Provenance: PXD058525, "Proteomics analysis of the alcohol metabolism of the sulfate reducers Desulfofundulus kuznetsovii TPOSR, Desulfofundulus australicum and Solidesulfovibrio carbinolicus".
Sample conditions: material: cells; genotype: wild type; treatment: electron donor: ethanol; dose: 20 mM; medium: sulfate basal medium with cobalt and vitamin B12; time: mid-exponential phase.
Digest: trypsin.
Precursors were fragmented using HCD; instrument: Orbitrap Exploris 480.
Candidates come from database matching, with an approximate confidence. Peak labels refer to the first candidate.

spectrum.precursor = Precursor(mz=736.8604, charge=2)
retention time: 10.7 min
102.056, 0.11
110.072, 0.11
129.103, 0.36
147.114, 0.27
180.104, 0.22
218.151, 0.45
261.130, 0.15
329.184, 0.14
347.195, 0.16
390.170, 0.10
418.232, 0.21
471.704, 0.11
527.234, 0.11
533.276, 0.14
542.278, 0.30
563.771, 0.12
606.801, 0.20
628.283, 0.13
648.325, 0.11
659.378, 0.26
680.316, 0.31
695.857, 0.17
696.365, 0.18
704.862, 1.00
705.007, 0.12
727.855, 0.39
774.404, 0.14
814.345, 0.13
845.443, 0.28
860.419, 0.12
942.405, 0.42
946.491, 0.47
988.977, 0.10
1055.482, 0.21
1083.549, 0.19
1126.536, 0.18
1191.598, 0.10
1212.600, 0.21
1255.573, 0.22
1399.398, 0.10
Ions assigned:
| m/z | ion |
|---|---|
| 102.056 | imm(E) |
| 110.072 | imm(H) |
| 129.103 | y1-H2O |
| 147.114 | y1 |
| 218.151 | y2 |
| 261.130 | b2 |
| 329.184 | y3-H2O |
| 347.195 | y3 |
| 390.170 | b3 |
| 418.232 | y4 |
| 471.704 | b9²⁺ |
| 527.234 | b4 |
| 533.276 | y11-H2O²⁺ |
| 542.278 | y11²⁺ |
| 563.771 | b11²⁺ |
| 606.801 | y12²⁺ |
| 628.283 | b5 |
| 659.378 | y7 |
| 680.316 | y13²⁺ |
| 704.862 | p-CH4SO²⁺ |
| 727.855 | p-H2O²⁺ |
| 774.404 | y8 |
| 814.345 | b7 |
| 845.443 | y9 |
| 942.405 | b9 |
| 946.491 | y10 |
| 1055.482 | b10 |
| 1083.549 | y11 |
| 1126.536 | b11 |
| 1212.600 | y12 |
| 1255.573 | b12 |
Ranked matches:
1. IM(ox)EHTADGALAEAK, 99%
PTMs: oxidation on M2
Chemical formula: C61H101N17O23S
Theoretical neutral mass: 1471.6977 Da
Error: +5.8 ppm
Protein match: Glutamine synthetase type III (C3Y92_15645, A0A4P6HNE3)
Location: 672-685
Measured neutral mass: 1471.706 Da
Residues the ladder does not order: G8-A9